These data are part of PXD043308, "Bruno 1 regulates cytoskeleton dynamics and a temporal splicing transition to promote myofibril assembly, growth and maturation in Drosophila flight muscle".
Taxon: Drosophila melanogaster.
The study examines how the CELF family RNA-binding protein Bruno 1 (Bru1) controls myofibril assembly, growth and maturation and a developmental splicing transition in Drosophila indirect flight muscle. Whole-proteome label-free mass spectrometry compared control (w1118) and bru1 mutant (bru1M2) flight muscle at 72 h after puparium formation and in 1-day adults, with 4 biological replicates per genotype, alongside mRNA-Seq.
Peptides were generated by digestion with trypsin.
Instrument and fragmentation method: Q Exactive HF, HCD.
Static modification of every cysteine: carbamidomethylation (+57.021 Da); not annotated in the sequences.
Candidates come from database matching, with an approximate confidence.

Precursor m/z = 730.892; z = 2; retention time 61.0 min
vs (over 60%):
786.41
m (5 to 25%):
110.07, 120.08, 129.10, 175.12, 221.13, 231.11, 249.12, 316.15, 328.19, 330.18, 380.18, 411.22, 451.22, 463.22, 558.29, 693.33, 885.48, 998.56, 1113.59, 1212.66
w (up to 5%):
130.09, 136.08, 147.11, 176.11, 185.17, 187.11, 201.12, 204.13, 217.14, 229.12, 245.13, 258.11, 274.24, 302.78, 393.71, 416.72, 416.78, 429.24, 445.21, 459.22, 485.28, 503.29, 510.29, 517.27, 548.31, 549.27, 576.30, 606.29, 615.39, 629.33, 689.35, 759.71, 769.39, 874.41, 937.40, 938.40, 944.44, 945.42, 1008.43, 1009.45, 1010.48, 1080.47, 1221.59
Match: FTVDLVPGENTIR - 0.99
Elemental formula: C65H105N17O21 | Intensity explained: 67% | Bond coverage: 8 of 12 | Order taken from the database: F1-T2, G8-E9, N10-I12
Peaks accounted for:
ion	m/z
y1 +R	175.12
y4 +NTI	503.29
y6 +GE	689.35
y7 +P	786.41
y7++	393.71
y8 +V	885.48
y9 +L	998.56
y10 +D	1113.59
y11 +V	1212.66
b2 +FT	249.12
b4 +VD	463.22
b5 +L	576.30
y4-H2O	485.28
y7-NH3	769.39
b2-H2O	231.11
b3-H2O	330.18
b4-H2O	445.21
b5-H2O	558.29
a2	221.13
a5	548.31
internal-TV	201.12
internal-DL	229.12
internal-TVD	316.15
internal-VDL	328.19
internal-TVDL	429.24
immonium F	120.08